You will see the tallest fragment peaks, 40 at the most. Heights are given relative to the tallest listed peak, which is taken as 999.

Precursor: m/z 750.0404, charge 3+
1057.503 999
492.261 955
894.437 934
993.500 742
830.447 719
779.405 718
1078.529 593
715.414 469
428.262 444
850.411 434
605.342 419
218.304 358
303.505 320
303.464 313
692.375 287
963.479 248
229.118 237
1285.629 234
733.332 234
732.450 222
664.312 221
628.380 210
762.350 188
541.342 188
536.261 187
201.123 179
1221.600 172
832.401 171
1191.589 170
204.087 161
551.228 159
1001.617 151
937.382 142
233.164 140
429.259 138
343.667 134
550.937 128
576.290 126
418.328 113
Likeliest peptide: IFM[Oxidation]GAQSVLDIYDSSLGM[Oxidation]LR
Certainty: secure, 99%
Mods: oxidation on M3 and oxidation on M18
Calculated monoisotopic mass: 2247.0915 Da
Share of listed intensity explained: 73%
Bond coverage: 11 of 19
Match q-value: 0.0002
Neutral mass: 2247.099 Da
Ion assignments: [(201.123, "internal-SL"), (229.118, "internal-LD"), (233.164, "a2"), (428.262, "y4-CH4SO"), (492.261, "y4"), (536.261, "b5"), (541.342, "y5-CH4SO"), (605.342, "y5"), (628.380, "y6-CH4SO"), (664.312, "b6"), (692.375, "y6"), (715.414, "y7-CH4SO"), (733.332, "b7-H2O"), (779.405, "y7"), (832.401, "b8-H2O"), (850.411, "b8"), (894.437, "y8"), (963.479, "b9"), (993.500, "y9-CH4SO"), (1057.503, "y9"), (1078.529, "b10"), (1191.589, "b11"), (1285.629, "y11")]

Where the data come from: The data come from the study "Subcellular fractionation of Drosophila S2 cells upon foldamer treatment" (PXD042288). Organism of origin: Drosophila melanogaster. Proteins were proteolysed with trypsin. The fragmentation method was HCD, and the measurements were made on Q Exactive HF.